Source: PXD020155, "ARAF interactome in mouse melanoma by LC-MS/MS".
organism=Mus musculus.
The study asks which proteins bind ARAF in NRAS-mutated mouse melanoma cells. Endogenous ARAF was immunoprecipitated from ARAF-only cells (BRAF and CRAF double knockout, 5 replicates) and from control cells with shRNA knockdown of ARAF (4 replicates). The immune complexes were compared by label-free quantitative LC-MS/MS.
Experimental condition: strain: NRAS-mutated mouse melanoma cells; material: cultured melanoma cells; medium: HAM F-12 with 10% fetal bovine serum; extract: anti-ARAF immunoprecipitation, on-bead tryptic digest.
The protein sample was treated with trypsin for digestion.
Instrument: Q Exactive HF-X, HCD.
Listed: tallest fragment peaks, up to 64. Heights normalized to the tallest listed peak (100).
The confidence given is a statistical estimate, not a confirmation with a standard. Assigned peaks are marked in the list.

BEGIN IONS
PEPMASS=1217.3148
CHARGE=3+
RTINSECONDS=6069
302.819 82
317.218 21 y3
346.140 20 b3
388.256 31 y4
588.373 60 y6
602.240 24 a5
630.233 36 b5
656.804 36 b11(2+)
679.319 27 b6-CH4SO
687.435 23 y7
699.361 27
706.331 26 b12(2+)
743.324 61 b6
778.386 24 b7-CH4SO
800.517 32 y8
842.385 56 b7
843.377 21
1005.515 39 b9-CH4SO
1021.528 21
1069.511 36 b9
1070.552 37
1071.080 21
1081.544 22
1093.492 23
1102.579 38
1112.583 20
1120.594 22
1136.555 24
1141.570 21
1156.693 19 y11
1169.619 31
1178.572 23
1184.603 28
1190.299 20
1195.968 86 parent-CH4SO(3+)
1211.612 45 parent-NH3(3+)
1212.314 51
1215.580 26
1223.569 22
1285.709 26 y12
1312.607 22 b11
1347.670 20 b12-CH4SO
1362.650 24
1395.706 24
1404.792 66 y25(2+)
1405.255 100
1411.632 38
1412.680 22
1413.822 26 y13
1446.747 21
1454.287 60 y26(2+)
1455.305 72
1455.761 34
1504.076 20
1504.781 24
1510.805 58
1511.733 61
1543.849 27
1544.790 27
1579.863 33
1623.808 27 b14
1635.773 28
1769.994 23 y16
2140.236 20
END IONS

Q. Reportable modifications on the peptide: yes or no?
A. Yes, report oxidation on M4.

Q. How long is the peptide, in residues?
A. A total of 32 residues.

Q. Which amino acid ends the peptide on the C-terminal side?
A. Lysine, written K.

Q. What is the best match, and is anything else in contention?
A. VMDM[Oxidation]HLVNIQDVVLQENLEKEDQILVSLAGLK
Posterior probability: 0.85
Alternatives: VM[Oxidation]DMHLVNIQDVVLQENLEKEDQILVSLAGLK [0.10]
Positional isomers that this scan does not fully resolve.

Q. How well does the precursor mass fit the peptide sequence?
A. Expected m/z 1217.3108; deviation +3.3 ppm.

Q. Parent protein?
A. TBC1 domain family member 5 (Tbc1d5, Q80XQ2), residues 636 to 667.